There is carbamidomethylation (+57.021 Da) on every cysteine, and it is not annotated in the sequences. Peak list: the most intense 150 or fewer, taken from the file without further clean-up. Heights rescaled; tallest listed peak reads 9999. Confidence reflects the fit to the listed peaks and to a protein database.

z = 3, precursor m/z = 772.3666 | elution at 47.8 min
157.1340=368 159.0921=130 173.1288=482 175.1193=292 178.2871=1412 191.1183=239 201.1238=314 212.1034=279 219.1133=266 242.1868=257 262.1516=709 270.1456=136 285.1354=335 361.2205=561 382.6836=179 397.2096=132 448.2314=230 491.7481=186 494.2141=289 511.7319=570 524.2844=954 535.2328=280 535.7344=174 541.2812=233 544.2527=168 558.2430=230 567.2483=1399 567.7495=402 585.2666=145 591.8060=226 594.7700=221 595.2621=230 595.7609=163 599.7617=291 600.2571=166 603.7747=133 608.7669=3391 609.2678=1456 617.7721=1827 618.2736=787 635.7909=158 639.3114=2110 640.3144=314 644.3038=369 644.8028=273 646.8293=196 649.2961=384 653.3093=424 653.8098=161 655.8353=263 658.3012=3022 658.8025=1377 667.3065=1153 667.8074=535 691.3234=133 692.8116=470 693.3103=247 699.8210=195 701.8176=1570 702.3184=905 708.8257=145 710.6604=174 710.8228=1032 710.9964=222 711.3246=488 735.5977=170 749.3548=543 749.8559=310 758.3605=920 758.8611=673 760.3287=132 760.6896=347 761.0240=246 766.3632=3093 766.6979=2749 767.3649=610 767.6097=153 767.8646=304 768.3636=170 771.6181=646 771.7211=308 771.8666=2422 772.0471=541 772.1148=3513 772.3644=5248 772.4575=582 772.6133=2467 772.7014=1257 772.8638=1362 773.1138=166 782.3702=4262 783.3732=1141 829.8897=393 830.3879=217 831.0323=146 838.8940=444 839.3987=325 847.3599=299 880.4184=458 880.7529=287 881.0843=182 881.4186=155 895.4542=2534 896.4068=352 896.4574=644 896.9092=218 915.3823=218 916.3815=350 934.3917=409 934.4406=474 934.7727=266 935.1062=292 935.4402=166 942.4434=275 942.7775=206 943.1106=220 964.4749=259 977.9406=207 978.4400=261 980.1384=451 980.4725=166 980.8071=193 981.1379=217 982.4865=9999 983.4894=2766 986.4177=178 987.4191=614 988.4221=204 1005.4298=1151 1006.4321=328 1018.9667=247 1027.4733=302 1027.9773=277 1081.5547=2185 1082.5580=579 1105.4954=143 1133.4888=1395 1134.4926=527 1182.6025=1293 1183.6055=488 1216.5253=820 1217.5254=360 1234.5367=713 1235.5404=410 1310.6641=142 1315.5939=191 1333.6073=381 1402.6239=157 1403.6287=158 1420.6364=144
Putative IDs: {"FASTHTDSSAQTVSLE[Methyl]DYVSR": "90%"}
Modifications: methylation on E16
Monoisotopic mass: 2314.0713 Da
Intensity explained: 74%
Backbone bonds with an ion: 16 of 20
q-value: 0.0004
Source protein: Chaperone protein HtpG (htpG, P0A6Z5)
Protein positions: 402-422
Neutral mass: 2314.078 Da
Explained peaks: 173.1288 int. TV-CO; 175.1193 y1; 191.1183 a2; 201.1238 int. TV; 219.1133 b2; 262.1516 y2; 361.2205 y3; 382.6836 y6-H2O^2+; 448.2314 y7^2+; 491.7481 y8^2+; 494.2141 b10-H2O^2+; 524.2844 y4; 541.2812 y9^2+; 544.2527 b5; 558.2430 b11-H2O^2+; 567.2483 b11^2+; 567.7495 b11^2+ isotope; 591.8060 y10^2+; 608.7669 b12-H2O^2+; 609.2678 b12-H2O^2+ isotope; 617.7721 b12^2+; 618.2736 b12^2+ isotope; 639.3114 y5; 640.3144 y5 isotope; 646.8293 y11-H2O^2+; 655.8353 y11^2+; 658.3012 b13-H2O^2+; 658.8025 b13-H2O^2+ isotope; 667.3065 b13^2+; 667.8074 b13^2+ isotope; 701.8176 b14-H2O^2+; 702.3184 b14-H2O^2+ isotope; 710.8228 b14^2+; 711.3246 b14^2+ isotope; 758.3605 b15-H2O^2+; 758.8611 b15-H2O^2+ isotope; 760.3287 b7; 766.3632 parent-H2O^3+; 766.6979 parent-H2O^3+ isotope; 772.3644 parent^3+; 772.7014 parent^3+ isotope; 782.3702 y6; 783.3732 y6 isotope; 829.8897 b16-H2O^2+; 830.3879 b16-H2O^2+ isotope; 838.8940 b16^2+; 839.3987 b16^2+ isotope; 847.3599 b8; 895.4542 y7; 896.4068 b17^2+; 896.4574 y7 isotope; 896.9092 b17^2+ isotope; 916.3815 b9-H2O; 934.3917 b9; 964.4749 y8-H2O; 977.9406 b18^2+; 978.4400 b18^2+ isotope; 982.4865 y8; 983.4894 y8 isotope; 987.4191 b10-H2O; 988.4221 b10-H2O isotope; 1005.4298 b10; 1006.4321 b10 isotope; 1018.9667 b19-NH3^2+; 1027.4733 b19^2+; 1027.9773 b19^2+ isotope; 1081.5547 y9; 1082.5580 y9 isotope; 1105.4954 a11; 1133.4888 b11; 1134.4926 b11 isotope; 1182.6025 y10; 1183.6055 y10 isotope; 1216.5253 b12-H2O; 1217.5254 b12-H2O isotope; 1234.5367 b12; 1235.5404 b12 isotope; 1310.6641 y11; 1315.5939 b13-H2O; 1333.6073 b13; 1402.6239 b14-H2O; 1403.6287 b14-H2O isotope; 1420.6364 b14

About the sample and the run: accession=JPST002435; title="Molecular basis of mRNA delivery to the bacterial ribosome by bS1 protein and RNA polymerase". The origin of the sample is Escherichia coli. Conditions of this sample: fraction: peptide SEC fraction 8. Proteolysis was carried out with trypsin. Run on Orbitrap Fusion Lumos, fragmented with HCD.